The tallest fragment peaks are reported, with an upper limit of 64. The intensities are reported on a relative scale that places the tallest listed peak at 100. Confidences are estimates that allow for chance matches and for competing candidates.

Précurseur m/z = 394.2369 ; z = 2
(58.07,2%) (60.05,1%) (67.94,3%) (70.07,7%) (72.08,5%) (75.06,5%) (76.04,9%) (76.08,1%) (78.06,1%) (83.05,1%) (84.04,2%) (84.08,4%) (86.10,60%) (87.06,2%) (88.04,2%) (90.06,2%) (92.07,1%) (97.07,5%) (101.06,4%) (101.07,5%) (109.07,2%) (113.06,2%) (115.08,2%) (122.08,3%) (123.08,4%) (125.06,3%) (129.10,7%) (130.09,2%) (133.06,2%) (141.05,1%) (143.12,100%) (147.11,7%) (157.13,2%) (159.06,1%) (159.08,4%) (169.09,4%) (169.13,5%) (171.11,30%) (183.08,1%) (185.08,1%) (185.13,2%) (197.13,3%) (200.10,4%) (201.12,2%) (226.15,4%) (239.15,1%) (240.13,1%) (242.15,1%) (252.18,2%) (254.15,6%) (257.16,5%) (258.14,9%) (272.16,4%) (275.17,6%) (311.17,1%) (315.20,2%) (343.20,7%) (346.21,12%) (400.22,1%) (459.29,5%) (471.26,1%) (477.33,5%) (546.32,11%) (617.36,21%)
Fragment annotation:
60.05: imm. S
84.04: imm. Q-NH3
84.08: imm. K-NH3
86.10: imm. L/I
101.07: imm. Q
129.10: y1-H2O
130.09: y1-NH3
143.12: a2
147.11: y1
157.13: internal LA-CO
159.08: internal AS
171.11: b2
185.13: internal LA
200.10: internal AQ
201.12: internal SL
242.15: b3
254.15: internal LAS-H2O
257.16: y2-H2O
258.14: y2-NH3
272.16: internal LAS
275.17: y2
311.17: b4-H2O
343.20: internal ASLA
346.21: y3
400.22: internal SLAQ
459.29: y4
546.32: y5
617.36: y6
First choice: GLASLAQK, probability 0.99
Mods: none
Error: -0.9 ppm
Bond coverage: 6 of 7
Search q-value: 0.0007
Species: Chlamydomonas reinhardtii

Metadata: The origin of the sample is Chlamydomonas reinhardtii. Conditions of this sample: material: soluble secretome of mating gametes; extract: SDS-PAGE gel slice, tryptic digest. Digestion of the proteins employed trypsin. Analysis was carried out on Orbitrap Fusion.